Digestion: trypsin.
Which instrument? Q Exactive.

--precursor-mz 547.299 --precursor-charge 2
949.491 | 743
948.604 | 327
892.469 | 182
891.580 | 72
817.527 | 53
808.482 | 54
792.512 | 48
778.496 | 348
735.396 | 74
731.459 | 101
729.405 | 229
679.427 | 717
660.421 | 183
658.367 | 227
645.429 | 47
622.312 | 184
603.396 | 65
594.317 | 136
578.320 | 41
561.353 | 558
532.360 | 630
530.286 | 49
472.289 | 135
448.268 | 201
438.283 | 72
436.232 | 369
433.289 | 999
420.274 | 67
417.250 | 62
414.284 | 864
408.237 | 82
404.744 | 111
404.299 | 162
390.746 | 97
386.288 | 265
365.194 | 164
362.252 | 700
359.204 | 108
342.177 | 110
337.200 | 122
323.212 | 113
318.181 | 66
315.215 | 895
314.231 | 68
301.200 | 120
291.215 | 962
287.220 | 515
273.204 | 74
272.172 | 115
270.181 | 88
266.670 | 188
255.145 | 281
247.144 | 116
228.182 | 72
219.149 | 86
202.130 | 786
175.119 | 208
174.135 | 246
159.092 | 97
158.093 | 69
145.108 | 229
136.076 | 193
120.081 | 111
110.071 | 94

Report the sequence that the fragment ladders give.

A neutral mass of 1092.583 Da follows from the precursor at m/z 547.299 with charge 2+.

The y ions, taken from the C-terminus, build up from water plus a proton (19.018):
y1 175.119: +156.101 = R
y2 272.172: +97.053 = P
y3 359.204: +87.032 = S
y4 472.289: +113.085 = L/I
y5 658.367: +186.078 = W
y6 729.405: +71.038 = A
y7 892.469: +163.064 = Y
Last y ion to whole peptide (MH+): 201.12 = G with the terminal +144.10

From a start of one proton (1.007), the b ions read from the N-terminal end:
b1 202.130: +201.123 = G with the terminal +144.10
b2 365.194: +163.064 = Y
b3 436.232: +71.038 = A
b4 622.312: +186.080 = W
b5 735.396: +113.084 = L/I
Step from the last b ion to MH+ less water: 340.18 = a gap, left open

Assigned peptide [iTRAQ4plex]-GYAWISPR, theoretical mass 1092.584 Da. Telling L from I takes more than these masses.

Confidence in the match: firm
Peak assignments: 136.076 = imm Y, 145.108 = cleaved tag, 158.093 = y1-NH3, 159.092 = imm W, 174.135 = a1, 175.119 = y1, 202.130 = b1, 255.145 = y2-NH3, 272.172 = y2, 337.200 = a2, 342.177 = y3-NH3, 359.204 = y3, 365.194 = b2, 408.237 = a3, 436.232 = b3, 472.289 = y4, 594.317 = a4, 622.312 = b4, 658.367 = y5, 729.405 = y6, 735.396 = b5, 892.469 = y7